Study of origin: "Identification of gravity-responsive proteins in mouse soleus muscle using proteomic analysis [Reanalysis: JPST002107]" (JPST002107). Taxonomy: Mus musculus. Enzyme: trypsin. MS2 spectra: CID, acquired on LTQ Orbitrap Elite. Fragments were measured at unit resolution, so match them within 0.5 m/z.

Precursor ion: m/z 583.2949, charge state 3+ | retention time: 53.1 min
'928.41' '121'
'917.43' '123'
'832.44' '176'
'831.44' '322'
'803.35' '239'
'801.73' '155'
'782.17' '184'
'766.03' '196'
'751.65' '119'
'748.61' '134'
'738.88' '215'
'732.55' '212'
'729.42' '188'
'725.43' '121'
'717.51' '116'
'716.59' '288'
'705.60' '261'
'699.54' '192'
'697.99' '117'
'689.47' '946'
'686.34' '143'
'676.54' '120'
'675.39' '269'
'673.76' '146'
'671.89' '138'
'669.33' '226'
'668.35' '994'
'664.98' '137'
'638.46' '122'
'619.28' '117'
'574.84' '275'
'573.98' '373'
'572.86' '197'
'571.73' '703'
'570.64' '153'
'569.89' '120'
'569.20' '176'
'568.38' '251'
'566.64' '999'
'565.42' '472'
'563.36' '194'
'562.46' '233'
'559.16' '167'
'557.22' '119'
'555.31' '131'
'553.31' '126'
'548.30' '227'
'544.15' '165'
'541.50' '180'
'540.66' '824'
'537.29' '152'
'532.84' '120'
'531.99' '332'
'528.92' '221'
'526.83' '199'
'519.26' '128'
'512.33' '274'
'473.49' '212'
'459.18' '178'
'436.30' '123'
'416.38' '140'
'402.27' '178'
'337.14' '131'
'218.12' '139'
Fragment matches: y2 at 218.12; y6 at 668.35; y7 at 831.44; y7++ at 416.38; y8++ at 473.49; y10++ at 537.29; y15++ at 782.17; b6 at 675.39; b8 at 803.35; b8++ at 402.27; b9 at 917.43; b9++ at 459.18; b10++ at 540.66; b14++ at 766.03; b10-H2O++ at 531.99; y6 M+1 at 669.33; b6 M+1 at 676.54; y7 M+1 at 832.44
Rank 1: K(+57.02)ALSSMGANYSSYLAK
Posterior probability: 0.45
Alternative assignments: (+57.02)-KALSSMGANYSSYLAK (0.30)
Measured neutral mass: 1746.863 Da